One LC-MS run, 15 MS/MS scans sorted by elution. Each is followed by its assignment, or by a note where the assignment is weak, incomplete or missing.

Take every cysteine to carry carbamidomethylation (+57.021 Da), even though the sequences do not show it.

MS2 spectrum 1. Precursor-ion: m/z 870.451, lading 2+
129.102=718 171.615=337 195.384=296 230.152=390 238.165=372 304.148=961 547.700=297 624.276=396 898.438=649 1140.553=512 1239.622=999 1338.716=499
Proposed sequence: TKDGVVEITGK[Acetyl]HEER (strong)
Calculated monoisotopic mass: 1738.8850 Da
Protein: Heat shock protein beta-1 (HSPB1, P04792)
Position in protein: 113-127
Observed mass: 1738.887 Da
Order not fixed by the main ion series: T1-K2, D3-G4, E7-I8, T9-R15
Assignments: [(230.152, "b2"), (898.438, "y7"), (1140.553, "y9"), (1239.622, "y10"), (1338.716, "y11")]

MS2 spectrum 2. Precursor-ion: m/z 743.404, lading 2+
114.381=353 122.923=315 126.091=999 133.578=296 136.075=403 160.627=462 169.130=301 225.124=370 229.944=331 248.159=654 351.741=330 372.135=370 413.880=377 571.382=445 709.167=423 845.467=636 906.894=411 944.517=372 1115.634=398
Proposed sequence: ELEK[Acetyl]VCNPIITK (strong)
Calculated monoisotopic mass: 1484.7909 Da
Protein: Heat shock cognate 71 kDa protein (HSPA8, P11142)
Position in protein: 598-609
Observed mass: 1484.793 Da
Order not fixed by the main ion series: E1-K4, C6-N7, P8-I10, T11-K12
Assignments: [(126.091, "immonium K(ac)-NH3"), (225.124, "b2-H2O"), (248.159, "y2"), (372.135, "int CNP"), (571.382, "y5"), (845.467, "y7"), (944.517, "y8")]

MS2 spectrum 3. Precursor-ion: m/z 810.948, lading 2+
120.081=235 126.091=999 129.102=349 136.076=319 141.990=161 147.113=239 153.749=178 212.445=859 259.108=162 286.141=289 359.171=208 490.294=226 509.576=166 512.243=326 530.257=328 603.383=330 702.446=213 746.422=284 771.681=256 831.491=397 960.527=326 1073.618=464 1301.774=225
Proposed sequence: EFTK[Acetyl]LEEVLTNKK (very strong)
Calculated monoisotopic mass: 1619.8770 Da
Protein: Glutathione S-transferase omega-1 (GSTO1, P78417)
Position in protein: 149-161
Observed mass: 1619.881 Da
Order not fixed by the main ion series: F2-K4, T10-K12
Assignments: [(120.081, "immonium F"), (126.091, "immonium K(ac)-NH3"), (129.102, "y1-H2O"), (147.113, "y1"), (259.108, "b2-H2O"), (490.294, "y4"), (530.257, "b4-H2O"), (603.383, "y5"), (702.446, "y6"), (746.422, "y12²⁺"), (831.491, "y7"), (960.527, "y8"), (1073.618, "y9")]

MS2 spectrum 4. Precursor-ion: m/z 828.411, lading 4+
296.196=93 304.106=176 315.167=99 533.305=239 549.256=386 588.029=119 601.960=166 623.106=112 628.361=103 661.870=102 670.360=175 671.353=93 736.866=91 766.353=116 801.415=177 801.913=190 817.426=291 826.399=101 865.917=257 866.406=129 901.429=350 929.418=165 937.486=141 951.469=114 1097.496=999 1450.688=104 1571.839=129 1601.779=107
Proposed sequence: MK[Acetyl]ETAENYLGHTAKNAVITVPAYFNDSQR (very weak) or MKETAENYLGHTAK[Acetyl]NAVITVPAYFNDSQR (very weak)
Observed mass: 3309.615 Da
Assignments, assuming the first: [(549.256, "y9²⁺"), (766.353, "y6"), (865.917, "b15²⁺"), (901.429, "b16²⁺"), (929.418, "y7"), (1097.496, "y9")]

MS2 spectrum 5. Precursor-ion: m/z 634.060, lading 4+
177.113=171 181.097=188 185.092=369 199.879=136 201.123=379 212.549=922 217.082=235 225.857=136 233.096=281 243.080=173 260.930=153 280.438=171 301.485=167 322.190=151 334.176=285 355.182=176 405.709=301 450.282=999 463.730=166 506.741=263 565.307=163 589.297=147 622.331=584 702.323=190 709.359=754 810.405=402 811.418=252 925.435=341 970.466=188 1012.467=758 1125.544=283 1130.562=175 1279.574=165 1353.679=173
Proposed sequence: EMYK[Acetyl]TDLEKDIISDTSGDFRK (moderate) or EMYKTDLEK[Acetyl]DIISDTSGDFRK (very weak)
Observed mass: 2532.211 Da
Assignments, assuming the first: [(201.123, "int IS"), (217.082, "int TD"), (233.096, "a2"), (243.080, "b2-H2O"), (334.176, "int YK[Acetyl]"), (355.182, "y6²⁺"), (405.709, "y7²⁺"), (450.282, "y3"), (506.741, "y9²⁺"), (565.307, "y4"), (622.331, "y5"), (709.359, "y6"), (810.405, "y7"), (925.435, "y8"), (970.466, "y17²⁺"), (1012.467, "y9"), (1125.544, "y10"), (1353.679, "y12")]

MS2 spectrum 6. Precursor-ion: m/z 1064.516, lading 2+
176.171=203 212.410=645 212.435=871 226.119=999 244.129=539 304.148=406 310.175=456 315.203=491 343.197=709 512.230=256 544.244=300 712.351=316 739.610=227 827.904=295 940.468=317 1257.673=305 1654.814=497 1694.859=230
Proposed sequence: ATAVMPDGQFK[Acetyl]DISLSDYK (strong)
Calculated monoisotopic mass: 2127.0194 Da
Protein: Peroxiredoxin-1 (PRDX1, Q06830)
Position in protein: 17-35
Observed mass: 2127.017 Da
Order not fixed by the main ion series: A1-A3, P6-K11, D12-I13, S14-L15, S16-D17, Y18-K19
Assignments: [(226.119, "b3-H2O"), (244.129, "b3"), (310.175, "y2"), (315.203, "a4"), (343.197, "b4"), (512.230, "y4"), (712.351, "y6"), (827.904, "y14²⁺"), (940.468, "y8"), (1654.814, "y14")]

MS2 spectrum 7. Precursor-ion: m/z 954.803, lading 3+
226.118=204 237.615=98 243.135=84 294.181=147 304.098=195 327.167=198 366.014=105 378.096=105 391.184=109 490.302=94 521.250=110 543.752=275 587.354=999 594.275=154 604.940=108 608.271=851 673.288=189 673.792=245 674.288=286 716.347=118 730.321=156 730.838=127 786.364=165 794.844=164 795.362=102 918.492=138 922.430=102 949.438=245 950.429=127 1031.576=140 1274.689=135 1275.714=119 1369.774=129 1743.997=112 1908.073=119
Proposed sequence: TREGNDLYHEMIESGVINLK[Acetyl]DATSK (strong)
Calculated monoisotopic mass: 2861.3865 Da
Protein: ATP synthase F(1) complex subunit beta, mitochondrial (ATP5F1B, P06576)
Position in protein: 240-264
Observed mass: 2861.387 Da
Order not fixed by the main ion series: T1-D6, S14-V16, N18-K20, D21-K25
Assignments: [(243.135, "int IE"), (521.250, "y5"), (543.752, "b9²⁺"), (608.271, "b10²⁺"), (673.288, "b6"), (673.792, "b11²⁺"), (674.288, "b11²⁺ isotope"), (730.321, "b12²⁺"), (786.364, "b7"), (794.844, "b13²⁺"), (918.492, "y8"), (949.438, "b8"), (1031.576, "y9"), (1274.689, "y12")]

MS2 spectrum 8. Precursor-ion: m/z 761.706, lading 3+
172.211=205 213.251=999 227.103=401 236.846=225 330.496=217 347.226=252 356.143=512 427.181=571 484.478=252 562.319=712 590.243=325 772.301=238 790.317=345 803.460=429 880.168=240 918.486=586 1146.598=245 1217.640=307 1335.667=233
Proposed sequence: EAYPEEAYIADLDAK[Acetyl]SGASLK (strong)
Calculated monoisotopic mass: 2282.0954 Da
Protein: ATP-citrate synthase (ACLY, P53396)
Position in protein: 245-265
Observed mass: 2282.096 Da
Order not fixed by the main ion series: E1-E5, E6-A7, Y8-I9, D11-L12, A14-K15, S16-A18, S19-K21
Assignments: [(227.103, "int PE"), (347.226, "y3"), (356.143, "int PEE"), (427.181, "int PEEA"), (562.319, "y6"), (590.243, "b5"), (790.317, "b7"), (803.460, "y8"), (918.486, "y9"), (1146.598, "y11"), (1217.640, "y12")]

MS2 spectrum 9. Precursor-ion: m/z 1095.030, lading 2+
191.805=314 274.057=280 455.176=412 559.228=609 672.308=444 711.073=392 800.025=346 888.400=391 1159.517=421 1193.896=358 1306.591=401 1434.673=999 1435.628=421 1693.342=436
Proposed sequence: QLDDLK[Acetyl]GAFASLSELHCDK (strong)
Calculated monoisotopic mass: 2188.0470 Da
Protein: Hemoglobin fetal subunit beta (P02081)
Position in protein: 76-94
Observed mass: 2188.045 Da
Order not fixed by the main ion series: Q1-K6, G7-A8, F9-L12, S13-E14, H16-K19
Assignments: [(455.176, "b4-NH3"), (559.228, "y4"), (672.308, "y5"), (888.400, "y7"), (1306.591, "y11"), (1434.673, "y13")]

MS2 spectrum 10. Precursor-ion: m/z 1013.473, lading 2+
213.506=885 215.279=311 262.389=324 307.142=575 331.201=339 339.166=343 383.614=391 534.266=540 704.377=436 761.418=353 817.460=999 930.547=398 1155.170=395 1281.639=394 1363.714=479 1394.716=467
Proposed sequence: CDENILWLDYK[Acetyl]NICK (strong)
Calculated monoisotopic mass: 2024.9336 Da
Protein: Pyruvate kinase PKM (PKM, P14618)
Position in protein: 152-166
Observed mass: 2024.931 Da
Order not fixed by the main ion series: C1-I5, W7-Y10, N12-I13, C14-K15
Assignments: [(307.142, "y2"), (534.266, "y4"), (704.377, "y5"), (1281.639, "y9"), (1394.716, "y10")]

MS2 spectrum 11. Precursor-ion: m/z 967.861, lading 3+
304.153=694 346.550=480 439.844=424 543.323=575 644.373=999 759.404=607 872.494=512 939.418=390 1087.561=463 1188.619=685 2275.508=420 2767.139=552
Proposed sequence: KFGGIDILVNNASAISLTNTLDTPTK[Acetyl]R (weak)
Observed mass: 2900.561 Da
Assignments: [(543.323, "y4"), (644.373, "y5"), (759.404, "y6"), (872.494, "y7"), (1087.561, "y9"), (1188.619, "y10")]

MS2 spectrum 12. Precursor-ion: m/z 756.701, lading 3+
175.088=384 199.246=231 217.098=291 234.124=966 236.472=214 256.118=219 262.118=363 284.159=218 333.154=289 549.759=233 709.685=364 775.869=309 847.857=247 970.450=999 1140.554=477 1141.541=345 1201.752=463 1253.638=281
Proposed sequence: NFATSLYSMIK[Acetyl]GDTSGDYKK (strong)
Calculated monoisotopic mass: 2267.0780 Da
Protein: Annexin A5 (ANXA5, P08758)
Position in protein: 291-310
Observed mass: 2267.081 Da
Order not fixed by the main ion series: N1-F2, T4-M9, G12-K20
Assignments: [(234.124, "a2"), (262.118, "b2"), (333.154, "b3"), (970.450, "y9"), (1140.554, "y10"), (1253.638, "y11")]

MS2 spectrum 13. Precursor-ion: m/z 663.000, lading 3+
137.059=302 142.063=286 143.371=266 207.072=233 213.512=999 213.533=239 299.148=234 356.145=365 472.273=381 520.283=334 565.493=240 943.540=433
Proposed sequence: DTMDLPEELPGVK[Acetyl]PFTR (weak)
Observed mass: 1985.978 Da
Assignments: [(356.145, "int PEE"), (472.273, "y8²⁺"), (520.283, "y4"), (943.540, "y8")]

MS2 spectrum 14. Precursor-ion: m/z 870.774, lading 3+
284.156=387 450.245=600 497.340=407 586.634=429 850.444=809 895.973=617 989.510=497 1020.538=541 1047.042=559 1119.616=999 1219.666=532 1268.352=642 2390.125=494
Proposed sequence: AVANYDSVEEGEKVVK[Acetyl]TALDAFGR (weak)
Observed mass: 2609.300 Da
Assignments: [(450.245, "y4"), (850.444, "y8"), (895.973, "y16²⁺"), (1020.538, "y9"), (1119.616, "y10")]

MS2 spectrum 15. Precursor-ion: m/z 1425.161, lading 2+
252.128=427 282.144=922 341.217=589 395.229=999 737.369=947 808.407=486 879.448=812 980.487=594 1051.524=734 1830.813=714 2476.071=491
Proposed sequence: EK[Acetyl]LCYVALDFEQEMATAASSSSLEK (strong)
Calculated monoisotopic mass: 2848.3147 Da
Observed mass: 2848.307 Da
Order not fixed by the main ion series: E1-L8, D9-M14, S19-K25
Assignments: [(282.144, "b2-H2O"), (395.229, "b3-H2O"), (737.369, "y7"), (808.407, "y8"), (879.448, "y9"), (980.487, "y10"), (1051.524, "y11"), (1830.813, "y17")]

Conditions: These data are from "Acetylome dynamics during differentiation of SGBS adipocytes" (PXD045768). Source organism: Homo sapiens. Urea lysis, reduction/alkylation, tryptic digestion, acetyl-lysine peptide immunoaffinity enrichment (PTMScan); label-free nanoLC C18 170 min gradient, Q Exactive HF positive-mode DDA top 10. Conditions of this sample: strain: SGBS; material: differentiating adipocytes (cells); treatment: adipogenic differentiation; extract: acetyl-lysine immunoaffinity enriched peptides. The protein sample was treated with trypsin for digestion. Acquired on Q Exactive HF.